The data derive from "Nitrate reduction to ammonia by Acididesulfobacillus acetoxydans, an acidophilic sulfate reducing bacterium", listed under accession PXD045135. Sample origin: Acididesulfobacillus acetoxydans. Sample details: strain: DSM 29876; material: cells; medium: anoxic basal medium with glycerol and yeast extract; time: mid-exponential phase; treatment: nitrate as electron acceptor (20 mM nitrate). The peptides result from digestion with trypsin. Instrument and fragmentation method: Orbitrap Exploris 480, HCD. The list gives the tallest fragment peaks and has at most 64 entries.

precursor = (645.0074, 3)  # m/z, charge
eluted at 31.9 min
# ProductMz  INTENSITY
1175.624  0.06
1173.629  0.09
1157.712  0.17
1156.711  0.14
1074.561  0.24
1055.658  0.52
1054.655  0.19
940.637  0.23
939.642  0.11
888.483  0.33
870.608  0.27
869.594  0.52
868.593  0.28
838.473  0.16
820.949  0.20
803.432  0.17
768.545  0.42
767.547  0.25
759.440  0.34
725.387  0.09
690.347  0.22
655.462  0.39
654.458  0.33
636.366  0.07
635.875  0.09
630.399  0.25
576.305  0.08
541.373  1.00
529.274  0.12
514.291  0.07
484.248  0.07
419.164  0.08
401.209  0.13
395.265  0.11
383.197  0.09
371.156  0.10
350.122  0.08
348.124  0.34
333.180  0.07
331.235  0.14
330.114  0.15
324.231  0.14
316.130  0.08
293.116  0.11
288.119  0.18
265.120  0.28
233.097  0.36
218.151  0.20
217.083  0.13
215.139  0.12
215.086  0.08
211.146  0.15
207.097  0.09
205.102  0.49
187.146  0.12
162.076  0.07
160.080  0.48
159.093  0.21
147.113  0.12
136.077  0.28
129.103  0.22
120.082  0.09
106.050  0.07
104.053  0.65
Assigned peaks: y1 at 147.113, y3 at 333.180, y6 at 576.305, y7 at 690.347, y8 at 803.432, y12 at 1173.629, y16^2+ at 820.949, b2 at 293.116, y1-18 at 129.103, a2 at 265.120, Imm-Y at 136.077
Sequence: YEPEKIADALLNSGVADK
P(correct): 90%
Competing matches: nothing close
Elemental formula: C85H137N21O30; Monoisotopic mass: 1931.9840 Da; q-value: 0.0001; From protein: CO dehydrogenase/acetyl-CoA synthase delta subunit, TIM barrel (DEACI_1303, A0A8S0VXF1); Taxon: Acididesulfobacillus acetoxydans
Probable co-eluting peptide: MTDATLIPLIAK (2+, m/z 643.88): y2 at 218.151, b2 at 233.097, y3 at 331.235, b3 at 348.124, b4 at 419.164, y5 at 541.373, y6 at 654.458, y7 at 767.547, y8 at 868.593, y10 at 1054.655